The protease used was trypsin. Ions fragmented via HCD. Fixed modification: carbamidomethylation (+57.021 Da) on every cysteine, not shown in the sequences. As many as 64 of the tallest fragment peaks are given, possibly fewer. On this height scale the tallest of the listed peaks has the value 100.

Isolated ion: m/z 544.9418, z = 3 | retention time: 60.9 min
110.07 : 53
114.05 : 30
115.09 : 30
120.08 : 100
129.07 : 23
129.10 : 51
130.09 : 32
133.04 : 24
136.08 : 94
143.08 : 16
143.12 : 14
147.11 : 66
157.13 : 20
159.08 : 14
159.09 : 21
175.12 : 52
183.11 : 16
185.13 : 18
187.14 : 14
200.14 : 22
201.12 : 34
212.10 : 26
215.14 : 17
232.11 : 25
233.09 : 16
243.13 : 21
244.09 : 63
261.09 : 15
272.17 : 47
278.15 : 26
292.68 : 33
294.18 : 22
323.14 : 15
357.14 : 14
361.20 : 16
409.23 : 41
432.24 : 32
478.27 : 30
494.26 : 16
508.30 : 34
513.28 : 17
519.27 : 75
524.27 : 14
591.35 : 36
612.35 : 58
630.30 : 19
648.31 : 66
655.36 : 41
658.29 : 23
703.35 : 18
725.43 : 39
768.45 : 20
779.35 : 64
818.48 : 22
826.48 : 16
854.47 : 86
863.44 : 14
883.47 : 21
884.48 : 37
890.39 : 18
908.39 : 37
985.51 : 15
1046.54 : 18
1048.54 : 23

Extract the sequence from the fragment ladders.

Since the precursor at m/z 544.9418 has charge 3+, its neutral mass is 1631.804 Da.

y ladder, read from the C-terminal end, beginning with water plus a proton (19.018):
y1 175.12: +156.10 = R
y2 361.20: +186.08 = W
y3 432.24: +71.04 = A
y4 519.27: +87.03 = S
y5 648.31: +129.04 = E
y6 779.35: +131.04 = M
y7 908.39: +129.04 = E
Last y ion to MH+: 724.42 = a stretch of undetermined residues

Reading from the N-terminal end, the b series starts at a proton (1.007):
b(n) 513.28: +512.27 = a stretch of undetermined residues
b(n) 612.35: +99.07 = V
b(n) 725.43: +113.08 = L/I
b(n) 854.47: +129.04 = E
b(n) 985.51: +131.04 = M

Reading, N- to C-terminus: [512.27 Da]VLEMESAWR (unresolved stretches are given as masses). Any L could be I.

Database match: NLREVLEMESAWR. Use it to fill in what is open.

512.27: NLRE, 512.271 by calculation
Total: 1631.809 Da calculated, 1631.804 Da from the precursor.

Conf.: very high, 99%
Fragment matches: Imm-W 159.09 | y1 175.12 | a2 200.14 | y2 361.20 | y3 432.24 | b4 513.28 | y4 519.27 | b5 612.35 | y5-H2O 630.30 | y5 648.31 | y11²⁺ 703.35 | b6 725.43 | y6 779.35 | a7 826.48 | b7 854.47 | y7-H2O 890.39 | y7 908.39 | b8 985.51